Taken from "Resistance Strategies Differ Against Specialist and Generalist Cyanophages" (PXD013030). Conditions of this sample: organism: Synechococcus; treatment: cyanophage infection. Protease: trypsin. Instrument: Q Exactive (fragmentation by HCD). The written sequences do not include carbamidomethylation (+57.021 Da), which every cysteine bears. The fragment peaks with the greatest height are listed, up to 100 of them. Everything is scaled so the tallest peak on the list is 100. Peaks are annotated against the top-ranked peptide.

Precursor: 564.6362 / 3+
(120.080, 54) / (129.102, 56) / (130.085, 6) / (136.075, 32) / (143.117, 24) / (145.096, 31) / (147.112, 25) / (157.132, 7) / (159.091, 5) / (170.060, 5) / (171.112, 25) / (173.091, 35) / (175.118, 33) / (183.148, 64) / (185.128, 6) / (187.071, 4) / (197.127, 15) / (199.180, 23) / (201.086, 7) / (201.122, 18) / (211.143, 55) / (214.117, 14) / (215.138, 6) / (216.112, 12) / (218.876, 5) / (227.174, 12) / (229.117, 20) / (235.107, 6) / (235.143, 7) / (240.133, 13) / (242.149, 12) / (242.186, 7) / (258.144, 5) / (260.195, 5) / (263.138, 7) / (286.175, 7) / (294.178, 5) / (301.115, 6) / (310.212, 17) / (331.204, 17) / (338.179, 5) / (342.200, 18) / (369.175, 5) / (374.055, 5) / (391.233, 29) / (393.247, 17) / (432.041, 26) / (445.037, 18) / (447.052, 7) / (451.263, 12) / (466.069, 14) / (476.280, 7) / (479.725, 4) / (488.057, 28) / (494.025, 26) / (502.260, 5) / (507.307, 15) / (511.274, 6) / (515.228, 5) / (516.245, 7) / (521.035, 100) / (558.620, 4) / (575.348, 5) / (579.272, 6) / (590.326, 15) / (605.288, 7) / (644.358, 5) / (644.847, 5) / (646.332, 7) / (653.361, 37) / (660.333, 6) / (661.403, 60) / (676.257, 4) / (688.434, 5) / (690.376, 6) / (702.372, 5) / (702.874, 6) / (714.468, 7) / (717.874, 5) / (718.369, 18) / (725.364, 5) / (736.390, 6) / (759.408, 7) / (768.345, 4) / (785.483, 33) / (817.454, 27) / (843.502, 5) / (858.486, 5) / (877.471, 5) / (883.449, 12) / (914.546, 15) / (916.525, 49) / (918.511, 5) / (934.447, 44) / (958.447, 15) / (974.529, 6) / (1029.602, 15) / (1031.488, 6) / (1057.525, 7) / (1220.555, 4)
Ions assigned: 136.075 [imm. Y], 175.118 [y1], 240.133 [b3-H2O], 258.144 [b3], 331.204 [y5 2+], 338.179 [y2], 451.263 [y3], 605.288 [b6], 661.403 [y5], 690.376 [a7], 717.874 [y12 2+], 718.369 [b7], 759.408 [y6-NH3], 877.471 [y7], 974.529 [y8], 1031.488 [b10]
Best match: GSLEPVIPTDPLIYR and a sodium ion in place of a proton (+21.982 Da), position not fixed by the fragments
ID confidence: 40%
Also possible: none of these (60%)
Neutral mass: 1690.887 Da